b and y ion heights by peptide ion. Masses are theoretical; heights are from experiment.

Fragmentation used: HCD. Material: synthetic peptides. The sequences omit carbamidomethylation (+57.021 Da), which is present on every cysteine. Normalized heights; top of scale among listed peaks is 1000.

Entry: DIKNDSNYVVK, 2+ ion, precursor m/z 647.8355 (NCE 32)
147.113; 362 <y1>
229.118; 73 <b2>
246.181; 445 <y2>
345.250; 118 <y3>
357.213; 24 <b3>
394.183; 17 <b7(2+)>
471.256; 91 <b4>
475.714; 53 <b8(2+)>
508.313; 65 <y4>
533.780; 1000 <y9(2+)>
574.783; 6 <b10(2+)>
586.283; 53 <b5>
590.322; 266 <y10(2+)>
622.356; 41 <y5>
673.315; 22 <b6>
709.388; 200 <y6>
787.358; 141 <b7>
824.415; 260 <y7>
938.458; 887 <y8>
950.421; 111 <b8>
1049.490; 89 <b9>
1066.553; 240 <y9>
1148.558; 22 <b10>

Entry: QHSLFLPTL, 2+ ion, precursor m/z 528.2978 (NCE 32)
132.102; 259 <y1>
233.150; 291 <y2>
266.125; 180 <b2>
330.202; 962 <y3>
353.157; 115 <b3>
443.286; 59 <y4>
466.241; 123 <b4>
613.309; 543 <b5>
726.393; 1000 <b6>

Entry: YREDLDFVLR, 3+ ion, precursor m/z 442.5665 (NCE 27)
175.119; 197 <y1>
194.139; 34 <y3(2+)>
267.674; 141 <y4(2+)>
282.624; 161 <b4(2+)>
288.203; 922 <y2>
320.172; 61 <b2>
339.166; 36 <b5(2+)>
387.271; 914 <y3>
396.680; 102 <b6(2+)>
449.214; 39 <b3>
470.214; 17 <b7(2+)>
534.340; 869 <y4>
564.241; 1000 <b4>
581.814; 57 <y9(2+)>
649.367; 504 <y5>
677.325; 368 <b5>
792.352; 886 <b6>
939.421; 193 <b7>
1038.489; 13 <b8>

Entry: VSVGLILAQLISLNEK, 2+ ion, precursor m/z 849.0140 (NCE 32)
147.113; 217 <y1>
187.108; 190 <b2>
343.198; 145 <b4>
390.198; 393 <y3>
456.282; 196 <b5>
503.282; 176 <y4>
569.366; 124 <b6>
590.314; 875 <y5>
703.398; 325 <y6>
816.483; 337 <y7>
944.541; 339 <y8>
1015.578; 934 <y9>
1128.662; 1000 <y10>
1241.746; 561 <y11>
1411.852; 196 <y13>

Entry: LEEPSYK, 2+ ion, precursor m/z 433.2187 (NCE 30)
147.113; 932 <y1>
243.134; 1000 <b2>
310.176; 155 <y2>
372.177; 117 <b3>
397.208; 158 <y3>
494.261; 989 <y4>
623.304; 753 <y5>
752.346; 694 <y6>

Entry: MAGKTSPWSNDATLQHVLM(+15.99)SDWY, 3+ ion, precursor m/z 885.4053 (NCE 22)
182.081; 155 <y1>
368.160; 239 <y2>
483.187; 12 <y3>
570.219; 39 <y4>
576.281; 16 <b6>
588.261; 39 <b11(2+)>
623.780; 36 <b12(2+)>
674.304; 38 <b13(2+)>
717.255; 61 <y5>
730.846; 16 <b14(2+)>
740.350; 16 <y12(2+)>
794.875; 16 <b15(2+)>
863.404; 59 <b16(2+)>
912.939; 73 <b17(2+)>
969.481; 220 <b18(2+)>
1042.998; 238 <b19(2+)>
1086.514; 118 <b20(2+)>
1144.028; 1000 <b21(2+)>
1226.566; 40 <y21(2+)>
1237.067; 208 <b22(2+)>

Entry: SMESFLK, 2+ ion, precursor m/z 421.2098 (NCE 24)
147.113; 66 <y1>
219.080; 202 <b2>
260.197; 60 <y2>
348.122; 20 <b3>
377.694; 71 <y6(2+)>
407.265; 34 <y3>
435.154; 4 <b4>
494.297; 182 <y4>
582.223; 3 <b5>
623.340; 1000 <y5>
695.307; 1 <b6>
754.380; 112 <y6>

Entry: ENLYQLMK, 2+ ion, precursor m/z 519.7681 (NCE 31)
147.113; 505 <y1>
244.093; 372 <b2>
278.153; 516 <y2>
341.683; 26 <y5(2+)>
357.177; 75 <b3>
391.237; 574 <y3>
398.225; 43 <y6(2+)>
519.296; 791 <y4>
682.359; 1000 <y5>
761.383; 53 <b6>
795.443; 459 <y6>
909.486; 57 <y7>

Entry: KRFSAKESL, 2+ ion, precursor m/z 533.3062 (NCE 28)
132.102; 128 <y1>
219.134; 376 <y2>
285.203; 23 <b2>
348.177; 69 <y3>
359.722; 215 <b6(2+)>
424.243; 1000 <b7(2+)>
467.759; 989 <b8(2+)>
469.259; 60 <y8(2+)>
476.271; 83 <y4>
590.341; 141 <b5>
718.436; 509 <b6>
781.409; 57 <y7>
847.478; 460 <b7>

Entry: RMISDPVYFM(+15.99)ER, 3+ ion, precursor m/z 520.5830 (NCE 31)
175.119; 60 <y1>
201.120; 9 <b3(2+)>
288.149; 21 <b2>
299.636; 26 <y4(2+)>
302.150; 7 <b5(2+)>
304.162; 36 <y2>
350.676; 143 <b6(2+)>
381.168; 74 <y5(2+)>
400.210; 6 <b7(2+)>
401.233; 31 <b3>
451.197; 111 <y3>
479.229; 25 <y7(2+)>
481.742; 4 <b8(2+)>
488.265; 62 <b4>
598.265; 301 <y4>
603.292; 1000 <b5>
700.345; 502 <b6>
761.329; 617 <y5>
799.413; 244 <b7>
860.397; 34 <y6>
957.450; 9 <y7>
962.476; 21 <b8>

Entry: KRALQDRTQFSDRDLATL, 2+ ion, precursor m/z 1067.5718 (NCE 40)
132.102; 31 <y1>
233.150; 99 <y2>
285.203; 240 <b2>
356.240; 51 <b3>
469.325; 74 <b4>
597.383; 161 <b5>
688.399; 720 <y6>
711.870; 36 <y12(2+)>
712.410; 1000 <b6>
723.876; 268 <b12(2+)>
769.384; 60 <y13(2+)>
801.927; 93 <b13(2+)>
803.426; 79 <y7>
833.413; 101 <y14(2+)>
859.440; 31 <b14(2+)>
868.511; 43 <b7>
890.458; 82 <y8>
1002.024; 62 <b17(2+)>
1003.524; 65 <y17(2+)>
1165.585; 42 <y10>

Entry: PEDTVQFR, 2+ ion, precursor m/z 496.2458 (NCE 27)
175.119; 137 <y1>
227.103; 554 <b2>
342.130; 242 <b3>
450.246; 215 <y3>
650.362; 230 <y5>
765.389; 1000 <y6>
894.432; 746 <y7>

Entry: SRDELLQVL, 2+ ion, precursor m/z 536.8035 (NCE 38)
132.102; 203 <y1>
231.170; 188 <y2>
244.140; 30 <b2>
244.609; 8 <b4(2+)>
301.151; 16 <b5(2+)>
357.693; 20 <b6(2+)>
359.167; 73 <b3>
421.722; 7 <b7(2+)>
471.256; 13 <b8(2+)>
488.210; 435 <b4>
601.294; 1000 <b5>
714.378; 798 <b6>
842.437; 959 <b7>
941.505; 33 <b8>